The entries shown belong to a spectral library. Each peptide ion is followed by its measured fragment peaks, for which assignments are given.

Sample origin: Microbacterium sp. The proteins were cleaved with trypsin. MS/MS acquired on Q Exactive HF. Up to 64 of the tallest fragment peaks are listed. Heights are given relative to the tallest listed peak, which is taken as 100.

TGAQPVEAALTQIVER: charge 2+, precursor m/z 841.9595
120.081 : 2
129.066 : 4 (internal GA)
131.081 : 3 (a2)
136.076 : 3
159.063 : 3
159.077 : 30 (b2)
169.133 : 12 (internal PV-CO)
175.119 : 11 (y1)
185.092 : 7
197.128 : 9 (internal PV)
200.103 : 17 (internal AQ)
230.113 : 34 (b3)
247.141 : 26
257.124 : 3 (internal GAQ)
304.161 : 2 (y2)
326.172 : 5 (internal PVE)
330.176 : 3 (a4)
340.160 : 3 (b4-H2O)
358.173 : 17 (b4)
403.232 : 4 (y3)
468.245 : 4 (internal PVEAA)
644.367 : 3 (y5)
745.421 : 12 (y6)
858.504 : 13 (y7)
929.543 : 18 (y8)
1000.574 : 20 (y9)
1129.626 : 26 (y10)
1228.685 : 9 (y11)
1325.745 : 100 (y12)
Certainty: very strong

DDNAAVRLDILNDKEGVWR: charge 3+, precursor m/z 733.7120
155.081 : 4
158.092 : 13 (y1-NH3)
159.078 : 5 (internal EG-CO)
159.092 : 14 (immonium W)
169.133 : 13
175.119 : 46 (y1)
185.056 : 35
185.165 : 14
186.087 : 7 (internal NA)
187.071 : 5 (internal EG)
197.128 : 10
199.180 : 8 (internal IL-CO)
203.066 : 23 (a2)
213.159 : 10
226.118 : 29
227.176 : 4 (internal IL)
228.134 : 9 (internal LN)
229.118 : 9 (internal LD)
230.078 : 14 (internal DN)
231.061 : 40 (b2)
244.130 : 17 (internal DK)
319.197 : 4
326.171 : 8
341.145 : 9
342.201 : 5 (internal LDI)
344.172 : 13 (y2-NH3)
345.103 : 39 (b3)
361.199 : 21 (y2)
385.220 : 9 (internal RLD)
387.718 : 9 (y6^2+)
416.141 : 22 (b4)
470.152 : 5 (b5-NH3)
484.285 : 11 (internal VRLD)
502.253 : 4 (y8^2+)
517.288 : 92 (y4)
555.324 : 12
628.322 : 8 (y5-H2O)
646.330 : 100 (y5)
727.366 : 4
728.374 : 8
740.411 : 14
742.355 : 5 (b7)
774.425 : 49 (y6)
855.432 : 9 (b8)
889.455 : 34 (y7)
892.491 : 8 (y15^2+)
892.996 : 12 (y15^2+ 13C)
898.468 : 10
953.432 : 12 (b9-NH3)
970.456 : 95 (b9)
985.510 : 10
986.475 : 23 (y8-NH3)
1003.493 : 68 (y8)
1066.514 : 9 (b10-NH3)
1083.543 : 49 (b10)
1116.584 : 15 (y9)
1168.632 : 8 (a11)
1195.609 : 5
1196.628 : 31 (b11)
1230.656 : 8
1310.670 : 12 (b12)
1311.677 : 14 (b12 13C)
1425.701 : 16 (b13)
1426.694 : 19 (b13 13C)
Certainty: very strong

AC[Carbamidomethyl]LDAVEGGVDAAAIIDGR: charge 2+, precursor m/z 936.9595
215.046 : 12
232.076 : 68 (b2)
232.140 : 60 (y2)
254.149 : 9
300.154 : 14 (internal LDA)
302.522 : 9
347.170 : 9 (y3)
389.150 : 11 (internal C[Carbamidomethyl]LD)
460.188 : 25 (b4)
460.254 : 17 (y4)
531.226 : 15 (b5)
644.372 : 11 (y6)
786.446 : 16 (y8)
901.467 : 32 (y9)
1114.592 : 94 (y12)
1225.606 : 13 (y13-H2O)
1243.621 : 100 (y13)
1342.694 : 44 (y14)
1413.734 : 11 (y15)
1528.776 : 18 (y16)
Certainty: very strong

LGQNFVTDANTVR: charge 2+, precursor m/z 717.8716
101.071 : 40 (immonium Q)
110.072 : 3
120.081 : 12 (immonium F)
129.103 : 4
129.444 : 2
143.118 : 2 (a2)
147.113 : 2
169.061 : 2
171.113 : 13 (b2)
175.119 : 21 (y1)
183.113 : 7
186.087 : 12 (internal GQ)
188.139 : 10
204.133 : 2
205.104 : 2
213.204 : 3
225.098 : 3
226.082 : 7
234.123 : 6 (internal NF-CO)
243.109 : 10 (internal QN)
262.119 : 11 (internal NF)
271.177 : 2 (a3)
274.186 : 5 (y2)
283.104 : 6
299.173 : 17 (b3)
300.131 : 9 (internal GQN)
328.127 : 2
345.157 : 2
361.187 : 8 (internal NFV)
368.193 : 6
373.150 : 5
379.163 : 2
390.180 : 2 (internal QNF)
396.188 : 16 (b4-NH3)
401.218 : 2
402.174 : 2
413.216 : 7 (b4)
419.206 : 2
441.211 : 2
444.226 : 2
447.203 : 6
489.277 : 7 (y4)
498.234 : 6
501.247 : 6
515.256 : 15
526.233 : 3
529.240 : 2
532.289 : 2
543.259 : 3 (b5-NH3)
560.316 : 39 (y5)
614.329 : 7
675.343 : 25 (y6)
758.382 : 3 (y7-H2O)
776.391 : 100 (y7)
857.446 : 2 (y8-H2O)
875.459 : 90 (y8)
876.451 : 2
1022.529 : 45 (y9)
1119.538 : 3 (y10-NH3)
1136.570 : 43 (y10)
1321.672 : 3
Certainty: very strong